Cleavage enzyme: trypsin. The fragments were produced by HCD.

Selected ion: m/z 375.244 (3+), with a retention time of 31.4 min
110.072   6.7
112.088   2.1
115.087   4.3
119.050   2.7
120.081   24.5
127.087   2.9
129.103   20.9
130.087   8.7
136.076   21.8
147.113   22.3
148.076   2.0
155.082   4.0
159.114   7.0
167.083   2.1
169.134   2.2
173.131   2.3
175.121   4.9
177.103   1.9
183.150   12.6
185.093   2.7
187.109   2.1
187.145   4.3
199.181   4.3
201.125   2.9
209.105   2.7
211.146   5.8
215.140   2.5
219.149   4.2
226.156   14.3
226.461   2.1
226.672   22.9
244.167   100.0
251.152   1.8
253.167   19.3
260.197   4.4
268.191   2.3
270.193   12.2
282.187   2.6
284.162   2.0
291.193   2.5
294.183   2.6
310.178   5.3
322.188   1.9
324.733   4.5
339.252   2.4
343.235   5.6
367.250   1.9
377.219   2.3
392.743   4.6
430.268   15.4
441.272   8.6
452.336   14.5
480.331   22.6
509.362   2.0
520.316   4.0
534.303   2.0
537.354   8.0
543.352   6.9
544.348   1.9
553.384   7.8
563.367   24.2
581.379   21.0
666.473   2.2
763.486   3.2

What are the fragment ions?
147.11 = y1; 244.17 = y2; 343.24 = y3; 430.27 = y4; 543.35 = y5; 270.19 = b2; 367.25 = b3; 480.33 = b4; 581.38 = b5; 291.19 = b5^2; 129.10 = y1-18; 130.09 = y1-17; 226.16 = y2-18; 253.17 = b2-17; 127.09 = b2-17^2; 175.12 = b3-18^2; 563.37 = b5-18; 282.19 = b5-18^2; 763.49 = b7-18; 339.25 = a3; 452.34 = a4; 553.38 = a5; 159.11 = int SV-28; 173.13 = int LS-28; 183.15 = int PL-28; 187.11 = int SV; 187.15 = int LT-28; 201.13 = int LS; 211.15 = int PL; 215.14 = int LT; 284.16 = int SVP; 112.09 = Imm-R-17

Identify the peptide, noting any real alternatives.
LRPLTLSVPK 99%

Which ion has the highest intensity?
You are looking at y2 at m/z 244.167, which corresponds to the last 2 residues (PK), charge 1+.

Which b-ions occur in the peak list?
b2, b3, b4 and b5.

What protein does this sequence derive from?
mannose-1-phosphate guanylyltransferase (LOC123097937, A0A096UQP3), residues 14 to 23; it is shared, with other genes numbering 1.

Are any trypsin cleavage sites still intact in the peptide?
It has none.